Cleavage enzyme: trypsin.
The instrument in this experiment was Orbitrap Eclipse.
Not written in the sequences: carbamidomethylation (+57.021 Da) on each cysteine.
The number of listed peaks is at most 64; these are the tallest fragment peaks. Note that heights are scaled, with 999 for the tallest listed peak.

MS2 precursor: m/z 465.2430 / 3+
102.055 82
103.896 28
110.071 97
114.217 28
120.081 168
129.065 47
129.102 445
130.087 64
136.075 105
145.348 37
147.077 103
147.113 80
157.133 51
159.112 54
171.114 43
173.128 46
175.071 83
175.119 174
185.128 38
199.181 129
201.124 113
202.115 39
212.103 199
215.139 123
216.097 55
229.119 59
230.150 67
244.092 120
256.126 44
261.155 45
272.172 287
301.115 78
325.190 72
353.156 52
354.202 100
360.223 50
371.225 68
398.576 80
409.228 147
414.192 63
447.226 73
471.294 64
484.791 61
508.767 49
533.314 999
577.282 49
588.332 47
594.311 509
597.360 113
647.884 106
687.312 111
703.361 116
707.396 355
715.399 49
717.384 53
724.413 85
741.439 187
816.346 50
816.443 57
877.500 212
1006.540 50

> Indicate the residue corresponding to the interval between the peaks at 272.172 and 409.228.
The spacing of 137.056 matches histidine (H), whose residue mass is 137.059.

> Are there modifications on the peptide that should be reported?
No, none.

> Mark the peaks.
m/z 102.055: E immonium
m/z 110.071: H immonium
m/z 147.077: a2
m/z 175.071: b2
m/z 175.119: y1
m/z 256.126: b3-H2O
m/z 272.172: y2
m/z 301.115: int(NEG)
m/z 354.202: y6++
m/z 409.228: y3
m/z 577.282: y5-NH3
m/z 594.311: y5
m/z 707.396: y6
m/z 877.500: y8
m/z 1006.540: y9

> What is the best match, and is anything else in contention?
1) SSVNEGLLGQHPR	99%

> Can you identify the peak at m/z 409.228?
m/z 409.228 is labelled y3, which refers to the last 3 residues (HPR), charge 1+.

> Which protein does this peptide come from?
Uncharacterized protein (TGME49_265090, S8F2J8), residues 149 to 161.

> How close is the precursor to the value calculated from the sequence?
Against the calculated m/z of 465.2443, the error is -2.7 ppm.

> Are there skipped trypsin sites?
No missed cleavages.